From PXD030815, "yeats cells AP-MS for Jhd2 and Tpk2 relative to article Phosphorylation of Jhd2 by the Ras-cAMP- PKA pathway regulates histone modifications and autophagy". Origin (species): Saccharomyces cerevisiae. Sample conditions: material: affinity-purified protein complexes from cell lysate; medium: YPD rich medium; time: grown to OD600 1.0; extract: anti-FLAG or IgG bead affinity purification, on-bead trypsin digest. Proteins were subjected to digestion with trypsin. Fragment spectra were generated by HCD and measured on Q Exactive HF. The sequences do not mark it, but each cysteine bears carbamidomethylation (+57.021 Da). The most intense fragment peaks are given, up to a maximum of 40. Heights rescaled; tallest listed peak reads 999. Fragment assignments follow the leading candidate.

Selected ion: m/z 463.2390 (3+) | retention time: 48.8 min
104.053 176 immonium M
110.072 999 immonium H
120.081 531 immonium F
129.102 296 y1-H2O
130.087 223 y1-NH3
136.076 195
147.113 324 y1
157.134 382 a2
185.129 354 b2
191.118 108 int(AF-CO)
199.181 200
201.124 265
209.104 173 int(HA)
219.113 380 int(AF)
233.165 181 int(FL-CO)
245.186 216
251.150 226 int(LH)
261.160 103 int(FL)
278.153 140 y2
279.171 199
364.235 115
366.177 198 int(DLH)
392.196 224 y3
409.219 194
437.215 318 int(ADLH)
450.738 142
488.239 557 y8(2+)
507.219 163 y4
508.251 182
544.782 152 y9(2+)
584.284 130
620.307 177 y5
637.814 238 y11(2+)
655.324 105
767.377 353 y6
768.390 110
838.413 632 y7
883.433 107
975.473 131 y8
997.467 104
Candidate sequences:
1) LADLHAFLDNMK: near certain, 99%
Modified residues: none
Calculated mass: 1386.6966 Da
Error: -1.0 ppm
Share of listed intensity explained: 77%
Backbone bonds with an ion: 11 of 11
Protein's organism: Saccharomyces cerevisiae
Precursor neutral mass: 1386.695 Da
Cleavage: one end was not made by the enzyme
Residues the ladder does not order: none